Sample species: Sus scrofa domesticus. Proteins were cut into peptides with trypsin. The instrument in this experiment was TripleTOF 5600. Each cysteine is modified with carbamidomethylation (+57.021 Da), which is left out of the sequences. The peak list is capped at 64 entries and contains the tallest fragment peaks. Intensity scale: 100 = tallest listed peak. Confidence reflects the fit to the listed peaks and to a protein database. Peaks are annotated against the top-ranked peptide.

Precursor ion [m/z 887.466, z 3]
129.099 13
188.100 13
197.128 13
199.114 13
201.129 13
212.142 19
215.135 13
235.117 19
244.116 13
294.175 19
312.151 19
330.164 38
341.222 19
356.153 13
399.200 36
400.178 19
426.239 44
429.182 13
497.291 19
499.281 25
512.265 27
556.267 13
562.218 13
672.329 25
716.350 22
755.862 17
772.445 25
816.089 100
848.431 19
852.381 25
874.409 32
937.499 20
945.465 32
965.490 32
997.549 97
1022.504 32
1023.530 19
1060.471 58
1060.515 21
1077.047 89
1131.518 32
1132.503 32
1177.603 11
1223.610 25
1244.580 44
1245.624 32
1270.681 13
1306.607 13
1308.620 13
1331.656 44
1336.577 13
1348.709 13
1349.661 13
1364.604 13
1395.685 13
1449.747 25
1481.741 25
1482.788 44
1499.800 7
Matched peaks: b2-H2O+ at 197.128, b2+ at 215.135, b3-H2O+ at 294.175, y4+ at 426.239, y5+ at 497.291, y9++ at 499.281, y7+ at 772.445, y23+++ at 816.089, y9+ at 997.549, y20++ at 1077.047, y23++ at 1223.610, y11+ at 1270.681, y14+ at 1481.741
Candidate peptides:
- ITPPVPCGPFIGPGCLPQFKAGPPR (prob. 90%)
Mods: only the fixed ones
Molecular formula: C123H190N32O30S2
Matched intensity: 33%
Cleavages seen: 8 of 24